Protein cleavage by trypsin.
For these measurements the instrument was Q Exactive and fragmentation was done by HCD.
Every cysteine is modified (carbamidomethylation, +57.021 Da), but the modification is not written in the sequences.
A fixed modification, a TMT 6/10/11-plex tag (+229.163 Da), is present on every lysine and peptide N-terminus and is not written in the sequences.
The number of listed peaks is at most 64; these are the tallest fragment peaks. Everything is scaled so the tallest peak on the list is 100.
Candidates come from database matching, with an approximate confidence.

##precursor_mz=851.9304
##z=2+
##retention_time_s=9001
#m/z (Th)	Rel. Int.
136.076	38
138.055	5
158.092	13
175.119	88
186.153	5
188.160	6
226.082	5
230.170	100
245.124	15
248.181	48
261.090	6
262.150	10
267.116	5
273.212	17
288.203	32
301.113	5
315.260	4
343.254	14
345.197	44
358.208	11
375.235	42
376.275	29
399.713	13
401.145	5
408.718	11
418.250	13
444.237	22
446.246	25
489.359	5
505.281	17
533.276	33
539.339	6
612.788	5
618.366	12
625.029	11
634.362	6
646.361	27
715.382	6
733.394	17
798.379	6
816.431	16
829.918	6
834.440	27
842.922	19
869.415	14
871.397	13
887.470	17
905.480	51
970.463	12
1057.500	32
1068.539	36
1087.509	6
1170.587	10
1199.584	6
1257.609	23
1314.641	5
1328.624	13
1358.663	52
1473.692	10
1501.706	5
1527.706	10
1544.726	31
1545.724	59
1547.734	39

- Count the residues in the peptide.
  13 residues in total.

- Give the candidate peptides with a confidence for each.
  DTSISTAYMELSR
Match probability: 99%

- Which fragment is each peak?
  230.17 → intact tag
175.12 → y1
1358.66 → y12
905.48 → b7
345.20 → b1
375.24 → y3
136.08 → imm Y
1068.54 → b8
533.28 → b3
1057.50 → y9
834.44 → b6
646.36 → b4
446.25 → b2
1257.61 → y11
842.92 → precursor-H2O^2
505.28 → a3
887.47 → b7-H2O
733.39 → b5
816.43 → b6-H2O
245.12 → y2-NH3
869.42 → y7
158.09 → y1-NH3
418.25 → a2
1328.62 → b10
618.37 → a4
970.46 → y8
358.21 → y3-NH3
262.15 → y2
1170.59 → y10
1199.58 → b9
261.09 → int. ME
715.38 → b5-H2O
798.38 → y6

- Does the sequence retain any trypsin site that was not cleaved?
  No.

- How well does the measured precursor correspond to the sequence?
  A theoretical m/z of 851.9296 puts the error at +0.9 ppm.